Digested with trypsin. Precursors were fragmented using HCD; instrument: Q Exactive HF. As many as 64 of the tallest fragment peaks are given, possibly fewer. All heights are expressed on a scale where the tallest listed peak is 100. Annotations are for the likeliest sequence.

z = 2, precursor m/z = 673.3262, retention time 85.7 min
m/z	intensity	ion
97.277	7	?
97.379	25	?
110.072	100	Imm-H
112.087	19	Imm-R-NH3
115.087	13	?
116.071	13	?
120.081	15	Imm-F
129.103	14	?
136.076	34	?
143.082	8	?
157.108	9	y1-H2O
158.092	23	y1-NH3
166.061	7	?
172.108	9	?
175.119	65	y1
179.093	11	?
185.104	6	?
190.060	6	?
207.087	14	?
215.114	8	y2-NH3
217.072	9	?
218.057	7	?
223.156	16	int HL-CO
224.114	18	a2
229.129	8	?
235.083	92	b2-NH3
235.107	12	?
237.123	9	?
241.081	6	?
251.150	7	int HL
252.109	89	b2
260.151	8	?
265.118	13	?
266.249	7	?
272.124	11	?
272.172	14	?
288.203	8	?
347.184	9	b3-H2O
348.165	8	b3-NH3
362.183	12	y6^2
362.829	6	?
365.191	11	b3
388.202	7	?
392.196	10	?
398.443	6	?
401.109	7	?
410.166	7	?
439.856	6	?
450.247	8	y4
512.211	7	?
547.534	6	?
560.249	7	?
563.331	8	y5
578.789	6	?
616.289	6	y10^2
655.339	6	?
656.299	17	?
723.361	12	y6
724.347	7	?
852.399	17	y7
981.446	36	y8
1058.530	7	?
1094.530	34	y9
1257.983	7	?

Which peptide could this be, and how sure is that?
NHLEEC[Carbamidomethyl]LAFGR
Estimated confidence: confident
Could also be: none in contention

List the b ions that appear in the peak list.
b2 and b3.